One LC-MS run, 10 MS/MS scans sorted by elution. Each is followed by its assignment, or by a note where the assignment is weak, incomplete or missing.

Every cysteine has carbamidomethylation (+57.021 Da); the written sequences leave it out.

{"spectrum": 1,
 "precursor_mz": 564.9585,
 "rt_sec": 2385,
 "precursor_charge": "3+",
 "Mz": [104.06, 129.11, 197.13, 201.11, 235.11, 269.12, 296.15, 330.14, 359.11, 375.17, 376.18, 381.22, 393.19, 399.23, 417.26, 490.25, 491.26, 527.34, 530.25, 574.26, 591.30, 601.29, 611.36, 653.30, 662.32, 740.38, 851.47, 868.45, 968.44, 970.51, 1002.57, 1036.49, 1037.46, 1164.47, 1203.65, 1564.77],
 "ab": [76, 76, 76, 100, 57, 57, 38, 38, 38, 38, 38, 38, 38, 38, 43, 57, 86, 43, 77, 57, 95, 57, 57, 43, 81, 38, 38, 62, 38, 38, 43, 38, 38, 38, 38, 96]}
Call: KLEREPNYATPMSR as its M+1 isotope
Confidence: about even
Other contenders: KLEREPNYATPM[Oxidation]AR as its M+1 isotope - less likely
Peak assignments (best match): y3 = 393.19, y4 = 490.25, y5 = 591.30, y5^2+ = 296.15, y6 = 662.32, y9 = 1036.49, b4 = 527.34, y5-17 = 574.26

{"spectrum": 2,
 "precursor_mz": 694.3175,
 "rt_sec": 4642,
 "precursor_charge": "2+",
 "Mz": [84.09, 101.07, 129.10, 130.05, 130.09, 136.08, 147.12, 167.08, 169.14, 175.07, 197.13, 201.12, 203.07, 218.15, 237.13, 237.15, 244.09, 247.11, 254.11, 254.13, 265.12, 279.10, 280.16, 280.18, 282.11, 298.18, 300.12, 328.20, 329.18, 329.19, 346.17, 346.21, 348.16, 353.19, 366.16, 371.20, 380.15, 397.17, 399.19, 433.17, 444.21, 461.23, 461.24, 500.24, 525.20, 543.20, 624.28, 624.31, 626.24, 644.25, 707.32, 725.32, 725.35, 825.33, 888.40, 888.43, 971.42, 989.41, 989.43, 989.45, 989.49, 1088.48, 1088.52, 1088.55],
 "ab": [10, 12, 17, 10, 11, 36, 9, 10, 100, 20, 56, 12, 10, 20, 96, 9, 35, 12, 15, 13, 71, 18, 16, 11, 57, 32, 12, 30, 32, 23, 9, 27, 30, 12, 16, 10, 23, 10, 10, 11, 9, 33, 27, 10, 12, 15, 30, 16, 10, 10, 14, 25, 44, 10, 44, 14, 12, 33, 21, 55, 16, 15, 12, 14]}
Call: DSPVTYTYDQAK
Confidence: almost certain
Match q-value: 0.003 | Residues whose order the peaks leave open: D1-S2, T7-Y8, Q10-K12
Peak assignments: y3 = 346.21, y4 = 461.23, y6 = 725.35, y7 = 888.40, y8 = 989.45, y9 = 1088.52, b2 = 203.07, b3 = 300.12, b4 = 399.19, b5 = 500.24, y2-17 = 201.12, y3-17 = 329.18, y4-17 = 444.21, b3-18 = 282.11, a2 = 175.07, int. TYT = 366.16, int. TYD = 380.15

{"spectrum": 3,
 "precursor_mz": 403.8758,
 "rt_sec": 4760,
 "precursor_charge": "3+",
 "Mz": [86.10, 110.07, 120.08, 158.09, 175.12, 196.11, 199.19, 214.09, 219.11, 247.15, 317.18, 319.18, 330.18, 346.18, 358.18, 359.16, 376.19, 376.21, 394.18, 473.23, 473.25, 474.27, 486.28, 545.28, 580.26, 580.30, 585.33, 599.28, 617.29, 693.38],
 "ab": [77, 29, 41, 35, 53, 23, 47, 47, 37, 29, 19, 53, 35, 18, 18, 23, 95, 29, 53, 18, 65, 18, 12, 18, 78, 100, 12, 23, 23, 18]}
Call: VFM[Oxidation]VVGSPGGSR as its M+1 isotope
Confidence: almost certain
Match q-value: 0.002 | Residues whose order the peaks leave open: V1-M3, G6-S7, G10-S11
Peak assignments: y1 = 175.12, y3 = 319.18, y4 = 376.19, y5 = 473.25, y7 = 617.29, b3 = 394.18, y1-17 = 158.09, y4-18 = 358.18, y4-17 = 359.16, y10-17^2+ = 473.23, b3-64 = 330.18, int. M[Oxidation]VV = 346.18, immonium F = 120.08

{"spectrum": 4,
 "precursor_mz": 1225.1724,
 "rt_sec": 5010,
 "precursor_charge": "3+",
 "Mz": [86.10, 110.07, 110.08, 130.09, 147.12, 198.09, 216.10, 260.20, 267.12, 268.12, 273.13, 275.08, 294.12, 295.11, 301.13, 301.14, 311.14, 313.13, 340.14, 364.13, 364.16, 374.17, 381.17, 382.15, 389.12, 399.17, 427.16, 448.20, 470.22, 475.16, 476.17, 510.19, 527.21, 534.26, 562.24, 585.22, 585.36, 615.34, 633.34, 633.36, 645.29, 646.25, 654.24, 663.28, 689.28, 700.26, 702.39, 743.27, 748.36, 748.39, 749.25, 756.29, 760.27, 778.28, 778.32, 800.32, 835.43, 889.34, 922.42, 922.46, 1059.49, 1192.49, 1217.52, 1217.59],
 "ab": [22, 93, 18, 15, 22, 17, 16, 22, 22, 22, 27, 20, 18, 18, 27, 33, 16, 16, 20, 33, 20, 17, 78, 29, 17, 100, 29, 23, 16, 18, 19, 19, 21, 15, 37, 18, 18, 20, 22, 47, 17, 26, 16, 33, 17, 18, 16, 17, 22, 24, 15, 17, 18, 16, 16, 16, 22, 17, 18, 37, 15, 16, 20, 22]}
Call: NFHYTDENGNGTTINCGGSTNSDGTHSSN[Deamidated]GTNTLK
Confidence: highly likely
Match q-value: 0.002 | Residues whose order the peaks leave open: N1-H3, E7-N10, G11-D23, G24-T25, G30-T33
Peak assignments: y1 = 147.12, y2 = 260.20, y6 = 633.36, y7 = 748.39, y8 = 835.43, y9 = 922.46, y10 = 1059.49, y12 = 1217.59, b3 = 399.17, b4 = 562.24, b5 = 663.28, b6 = 778.32, b10 = 1192.49, y1-17 = 130.09, y6-18 = 615.34, b3-18 = 381.17, b3-17 = 382.15, b5-18 = 645.29, b7-18 = 889.34, int. NGTT = 374.17, int. NCGG = 389.12, int. FHY = 448.20, immonium L/I = 86.10, immonium H = 110.07

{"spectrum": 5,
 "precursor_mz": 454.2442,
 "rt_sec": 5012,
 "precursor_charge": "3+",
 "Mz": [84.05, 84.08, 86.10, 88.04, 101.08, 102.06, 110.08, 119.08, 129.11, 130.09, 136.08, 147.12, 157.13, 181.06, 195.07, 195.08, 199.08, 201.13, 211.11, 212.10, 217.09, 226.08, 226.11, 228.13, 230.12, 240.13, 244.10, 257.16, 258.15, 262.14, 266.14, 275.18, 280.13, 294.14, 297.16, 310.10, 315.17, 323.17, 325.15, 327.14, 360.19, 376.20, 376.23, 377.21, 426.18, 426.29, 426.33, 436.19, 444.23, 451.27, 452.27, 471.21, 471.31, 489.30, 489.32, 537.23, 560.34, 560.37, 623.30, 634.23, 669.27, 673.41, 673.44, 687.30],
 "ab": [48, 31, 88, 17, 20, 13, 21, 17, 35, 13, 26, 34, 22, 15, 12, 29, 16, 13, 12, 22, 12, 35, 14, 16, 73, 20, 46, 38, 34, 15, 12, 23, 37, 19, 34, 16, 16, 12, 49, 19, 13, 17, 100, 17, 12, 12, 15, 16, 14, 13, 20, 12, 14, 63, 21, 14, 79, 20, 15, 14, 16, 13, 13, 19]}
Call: ENVQTDLAITQK as its M+1 isotope
Confidence: almost certain
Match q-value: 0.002 | Residues whose order the peaks leave open: E1-N2, V3-Q4, T5-D6, T10-K12
Peak assignments: y3 = 376.23, y4 = 489.30, y5 = 560.34, y6 = 673.44, b2 = 244.10, b4 = 471.21, b6 = 687.30, y2-18 = 257.16, y2-17 = 258.15, b2-18 = 226.08, b3-18 = 325.15, a3 = 315.17

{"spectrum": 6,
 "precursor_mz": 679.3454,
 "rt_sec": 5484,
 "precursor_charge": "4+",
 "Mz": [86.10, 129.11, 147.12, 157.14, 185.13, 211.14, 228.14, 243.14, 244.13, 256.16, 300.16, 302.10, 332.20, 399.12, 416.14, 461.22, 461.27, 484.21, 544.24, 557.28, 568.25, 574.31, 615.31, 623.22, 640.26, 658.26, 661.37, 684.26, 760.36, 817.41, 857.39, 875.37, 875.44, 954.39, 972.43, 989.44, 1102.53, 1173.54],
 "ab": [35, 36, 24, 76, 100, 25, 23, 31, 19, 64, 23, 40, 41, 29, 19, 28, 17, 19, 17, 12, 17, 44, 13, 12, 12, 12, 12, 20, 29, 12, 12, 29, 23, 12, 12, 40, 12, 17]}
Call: LAALGVVDSEIMHEFHANDLEYLK
Confidence: about even
Peak assignments: y9 = 1102.53, y20^2+ = 1173.54, b2 = 185.13, b3 = 256.16, b16^2+ = 875.44

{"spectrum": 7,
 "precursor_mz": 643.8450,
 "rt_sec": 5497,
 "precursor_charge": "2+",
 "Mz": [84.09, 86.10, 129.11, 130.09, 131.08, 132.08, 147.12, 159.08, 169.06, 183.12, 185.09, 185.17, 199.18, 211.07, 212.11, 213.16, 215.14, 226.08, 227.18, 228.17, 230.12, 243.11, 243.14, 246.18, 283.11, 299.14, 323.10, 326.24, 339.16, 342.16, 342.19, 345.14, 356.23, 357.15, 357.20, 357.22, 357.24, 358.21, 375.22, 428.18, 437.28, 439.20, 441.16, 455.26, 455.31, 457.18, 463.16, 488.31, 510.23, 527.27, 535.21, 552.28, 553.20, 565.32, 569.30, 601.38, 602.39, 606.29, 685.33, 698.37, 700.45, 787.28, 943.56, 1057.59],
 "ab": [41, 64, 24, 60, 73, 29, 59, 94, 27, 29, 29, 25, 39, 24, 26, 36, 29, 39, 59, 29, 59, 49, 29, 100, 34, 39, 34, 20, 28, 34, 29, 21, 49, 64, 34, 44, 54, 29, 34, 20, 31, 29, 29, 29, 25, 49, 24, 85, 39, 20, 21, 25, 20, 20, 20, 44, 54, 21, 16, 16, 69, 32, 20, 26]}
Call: SAANN[Deamidated]QVLIEVK
Confidence: about even
Other contenders: SAANNQ[Deamidated]VLIEVK - less likely; SAAN[Deamidated]NQVLIEVK - less likely
Peak assignments (best match): y2 = 246.18, y3 = 375.22, y4 = 488.31, y5 = 601.38, y6 = 700.45, y8 = 943.56, y9 = 1057.59, y2-18 = 228.17, y3-18 = 357.22, b3-18 = 212.11, a2 = 131.08, immonium L/I = 86.10

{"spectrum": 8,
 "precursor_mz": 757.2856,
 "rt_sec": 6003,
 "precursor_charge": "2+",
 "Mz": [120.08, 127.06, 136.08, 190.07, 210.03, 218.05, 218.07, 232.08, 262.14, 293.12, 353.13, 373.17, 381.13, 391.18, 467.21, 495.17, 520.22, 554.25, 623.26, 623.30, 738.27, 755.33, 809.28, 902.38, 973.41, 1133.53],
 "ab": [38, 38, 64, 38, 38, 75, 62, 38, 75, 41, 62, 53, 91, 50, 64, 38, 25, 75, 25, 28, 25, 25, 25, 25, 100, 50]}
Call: CGYCAFNSYEN[Deamidated]K
Confidence: more likely than not
Peak assignments: y2 = 262.14, y3 = 391.18, y4 = 554.25, y6 = 755.33, y7 = 902.38, y8 = 973.41, b3 = 381.13, y3-18 = 373.17, y5-18 = 623.26, a3 = 353.13, immonium Y = 136.08

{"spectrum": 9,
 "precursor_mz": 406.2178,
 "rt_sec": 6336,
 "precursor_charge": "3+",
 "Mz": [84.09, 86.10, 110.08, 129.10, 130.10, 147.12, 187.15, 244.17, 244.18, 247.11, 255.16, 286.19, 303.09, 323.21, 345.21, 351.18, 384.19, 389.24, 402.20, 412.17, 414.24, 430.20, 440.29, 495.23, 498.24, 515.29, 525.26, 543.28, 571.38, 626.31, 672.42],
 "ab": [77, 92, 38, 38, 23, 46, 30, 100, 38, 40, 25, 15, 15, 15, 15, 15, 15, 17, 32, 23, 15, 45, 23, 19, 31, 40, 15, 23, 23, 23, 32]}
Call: EGDEITLLTPK as its M+1 isotope
Confidence: almost certain
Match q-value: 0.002 | Residues whose order the peaks leave open: E1-G2, D3-I5, P10-K11
Peak assignments: y2 = 244.17, y3 = 345.21, y5 = 571.38, y5^2+ = 286.19, y6 = 672.42, y9^2+ = 515.29, y1-18 = 129.10, y4-18 = 440.29

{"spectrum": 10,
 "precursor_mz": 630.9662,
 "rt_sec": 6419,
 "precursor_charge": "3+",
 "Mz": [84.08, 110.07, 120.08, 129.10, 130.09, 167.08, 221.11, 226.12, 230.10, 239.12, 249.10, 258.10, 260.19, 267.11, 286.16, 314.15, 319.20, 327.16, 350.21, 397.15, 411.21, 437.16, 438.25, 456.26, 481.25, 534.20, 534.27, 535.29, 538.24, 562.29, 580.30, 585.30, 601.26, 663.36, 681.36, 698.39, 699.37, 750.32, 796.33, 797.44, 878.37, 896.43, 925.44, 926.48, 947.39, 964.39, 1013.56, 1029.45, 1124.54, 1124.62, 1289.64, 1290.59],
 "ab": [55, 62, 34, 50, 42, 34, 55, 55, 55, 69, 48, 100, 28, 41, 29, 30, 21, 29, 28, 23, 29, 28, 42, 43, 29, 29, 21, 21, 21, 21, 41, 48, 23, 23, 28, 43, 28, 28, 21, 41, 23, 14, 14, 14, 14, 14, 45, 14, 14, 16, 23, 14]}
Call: TN[Deamidated]KPCFESEVLEHTAK
Confidence: highly likely
Residues whose order the peaks leave open: T1-C5, F6-E7, H13-K16
Peak assignments: y4 = 456.26, y5 = 585.30, y6 = 698.39, y7 = 797.44, y8 = 926.48, y11 = 1289.64, b7 = 878.37, y4-18 = 438.25, y6-17 = 681.36, y10-18 = 1124.54, b3-18 = 327.16, b8-18 = 947.39, immonium H = 110.07

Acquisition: Sample conditions: organism: Helicobacter pylori. The peptides come from proteins digested with trypsin.